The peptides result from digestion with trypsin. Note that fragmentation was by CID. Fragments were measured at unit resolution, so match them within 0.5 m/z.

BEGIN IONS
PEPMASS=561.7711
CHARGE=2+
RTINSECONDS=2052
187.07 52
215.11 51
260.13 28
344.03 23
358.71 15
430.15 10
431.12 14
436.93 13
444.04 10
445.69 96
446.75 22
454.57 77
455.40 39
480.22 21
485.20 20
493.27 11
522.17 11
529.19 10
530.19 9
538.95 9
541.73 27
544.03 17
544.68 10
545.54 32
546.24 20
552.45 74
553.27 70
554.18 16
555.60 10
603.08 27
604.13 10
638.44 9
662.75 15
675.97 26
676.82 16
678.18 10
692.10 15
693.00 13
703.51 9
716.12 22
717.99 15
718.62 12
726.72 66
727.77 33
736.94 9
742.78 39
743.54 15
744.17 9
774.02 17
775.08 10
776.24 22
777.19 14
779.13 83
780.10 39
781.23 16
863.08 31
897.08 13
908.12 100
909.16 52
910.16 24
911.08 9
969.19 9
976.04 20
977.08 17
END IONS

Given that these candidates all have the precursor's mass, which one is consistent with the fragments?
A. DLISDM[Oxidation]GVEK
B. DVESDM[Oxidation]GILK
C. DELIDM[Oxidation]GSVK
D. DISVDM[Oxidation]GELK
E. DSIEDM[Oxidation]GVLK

B
The b and y ion matches total 3 for A, 13 for B, 1 for C, 6 for D and 5 for E.

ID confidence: 0.99
Peaks accounted for: 260.13 -> y2, 430.15 -> y4, 692.10 -> y6, 779.13 -> y7, 908.12 -> y8, 454.57 -> y8++, 215.11 -> b2, 344.03 -> b3, 431.12 -> b4, 546.24 -> b5, 863.08 -> b8, 187.07 -> a2, 552.45 -> prec-H2O++, 780.10 -> y7 isotope, 909.16 -> y8 isotope